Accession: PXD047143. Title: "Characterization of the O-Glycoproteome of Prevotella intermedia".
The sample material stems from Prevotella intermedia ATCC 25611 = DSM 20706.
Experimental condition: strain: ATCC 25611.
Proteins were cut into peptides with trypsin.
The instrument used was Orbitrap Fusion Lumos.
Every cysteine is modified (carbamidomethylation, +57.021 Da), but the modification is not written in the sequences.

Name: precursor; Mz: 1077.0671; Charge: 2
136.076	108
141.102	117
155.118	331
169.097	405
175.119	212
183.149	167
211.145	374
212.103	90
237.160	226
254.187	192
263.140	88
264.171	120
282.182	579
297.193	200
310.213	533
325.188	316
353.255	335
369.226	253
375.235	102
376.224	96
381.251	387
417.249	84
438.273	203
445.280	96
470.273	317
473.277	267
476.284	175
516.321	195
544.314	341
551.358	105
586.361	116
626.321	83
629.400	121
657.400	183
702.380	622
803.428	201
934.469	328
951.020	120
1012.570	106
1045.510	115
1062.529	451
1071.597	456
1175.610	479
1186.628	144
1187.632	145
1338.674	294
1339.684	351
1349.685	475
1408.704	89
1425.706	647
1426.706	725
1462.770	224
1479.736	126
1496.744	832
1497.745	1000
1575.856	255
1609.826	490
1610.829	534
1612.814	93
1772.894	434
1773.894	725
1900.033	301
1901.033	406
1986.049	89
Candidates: {"APLVYIASYLQMTPETLSR": "99%"}
PTMs: none; Precursor error: -1.9 ppm; Share of listed intensity explained: 72%; Bonds covered: 15 of 18; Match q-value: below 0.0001; Measured neutral mass: 2152.120 Da; Stretches of unproven order: A1-P2, P14-E15, L17-S18
Marked peaks:
immonium Y 136.076
a(2) 141.102
b(2) 169.097
y(1) 175.119
int PL-28 183.149
int PL 211.145
a(3) 254.187
int VY 263.140
b(3)-18 264.171
b(3) 282.182
int PLV 310.213
a(4) 353.255
y(3) 375.235
int LVY 376.224
b(4) 381.251
int PLVY 473.277
y(4) 476.284
a(5) 516.321
b(5) 544.314
int PLVYI 586.361
a(6) 629.400
b(6) 657.400
y(6) 702.380
y(7) 803.428
y(8) 934.469
y(9)-17 1045.510
y(9) 1062.529
y(10) 1175.610
y(11) 1338.674
y(11)+i 1339.684
y(12) 1425.706
y(12)+i 1426.706
y(13) 1496.744
y(13)+i 1497.745
y(14) 1609.826
y(14)+i 1610.829
y(15) 1772.894
y(15)+i 1773.894